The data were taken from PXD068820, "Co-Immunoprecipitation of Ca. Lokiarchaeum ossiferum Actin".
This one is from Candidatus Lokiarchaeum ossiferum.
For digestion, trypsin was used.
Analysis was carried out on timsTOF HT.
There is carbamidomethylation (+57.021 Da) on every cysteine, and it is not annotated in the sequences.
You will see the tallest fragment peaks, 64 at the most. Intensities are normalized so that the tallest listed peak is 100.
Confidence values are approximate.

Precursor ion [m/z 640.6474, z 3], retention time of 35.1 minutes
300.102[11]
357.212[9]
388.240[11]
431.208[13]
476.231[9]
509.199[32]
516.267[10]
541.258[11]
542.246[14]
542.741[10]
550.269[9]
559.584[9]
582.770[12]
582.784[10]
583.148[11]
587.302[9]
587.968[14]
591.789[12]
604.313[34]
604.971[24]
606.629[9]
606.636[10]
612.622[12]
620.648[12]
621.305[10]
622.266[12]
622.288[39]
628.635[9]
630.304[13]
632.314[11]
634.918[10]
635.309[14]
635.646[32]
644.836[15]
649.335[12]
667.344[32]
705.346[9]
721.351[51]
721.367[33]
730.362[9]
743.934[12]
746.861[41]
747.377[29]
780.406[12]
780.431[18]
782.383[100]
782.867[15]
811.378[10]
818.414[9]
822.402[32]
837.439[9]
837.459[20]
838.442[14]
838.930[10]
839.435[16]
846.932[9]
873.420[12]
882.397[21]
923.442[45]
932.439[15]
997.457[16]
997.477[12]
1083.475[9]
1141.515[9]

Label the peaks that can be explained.
* 509.199 = y4
* 542.246 = y9++
* 622.288 = y5
* 649.335 = b6-H2O
* 667.344 = b6
* 721.351 = y6
* 780.431 = b7
* 782.867 = y14-H2O++
* 822.402 = y7
* 837.439 = b8
* 923.442 = y8
* 997.477 = b9
* 1083.475 = y9

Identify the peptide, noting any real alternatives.
1. LHSVETLGCTTVICSDK [high]

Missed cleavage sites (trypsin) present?
The peptide contains none.

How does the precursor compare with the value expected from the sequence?
Against the calculated m/z of 640.6449, the error is +3.9 ppm.

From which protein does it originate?
Potassium-transporting ATPase ATP-binding subunit (NEF87_001576, A0ABY6HPD0), residues 345 to 361.

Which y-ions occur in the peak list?
y4, y5, y6, y7, y8 and y9.